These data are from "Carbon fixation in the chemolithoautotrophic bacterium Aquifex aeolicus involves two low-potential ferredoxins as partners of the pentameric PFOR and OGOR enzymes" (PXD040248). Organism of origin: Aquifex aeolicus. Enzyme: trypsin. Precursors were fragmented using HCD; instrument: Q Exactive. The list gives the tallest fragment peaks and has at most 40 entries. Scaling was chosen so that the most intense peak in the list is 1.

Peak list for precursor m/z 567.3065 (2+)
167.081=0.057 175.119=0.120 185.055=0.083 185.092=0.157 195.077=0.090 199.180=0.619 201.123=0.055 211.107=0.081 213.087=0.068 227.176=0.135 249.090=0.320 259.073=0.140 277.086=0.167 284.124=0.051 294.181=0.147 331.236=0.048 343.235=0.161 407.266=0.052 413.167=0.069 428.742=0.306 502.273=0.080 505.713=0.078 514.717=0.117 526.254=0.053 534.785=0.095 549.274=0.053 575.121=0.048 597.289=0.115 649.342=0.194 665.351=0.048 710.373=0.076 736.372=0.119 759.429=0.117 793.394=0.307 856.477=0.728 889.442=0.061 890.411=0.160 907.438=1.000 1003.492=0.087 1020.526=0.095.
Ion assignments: 175.119 is y1, 199.180 is a2, 227.176 is b2, 502.273 is y4, 649.342 is y5, 736.372 is y6, 793.394 is y7, 890.411 is y8-NH3, 907.438 is y8, 1003.492 is y9-NH3, 1020.526 is y9
Proposed sequence: LLNGSFNNVR
Estimated confidence: 0.99
Explained intensity: 44%
Bonds covered: 7 of 9
Source protein: Flagellin (flaA, O67803)
Position in protein: 137-146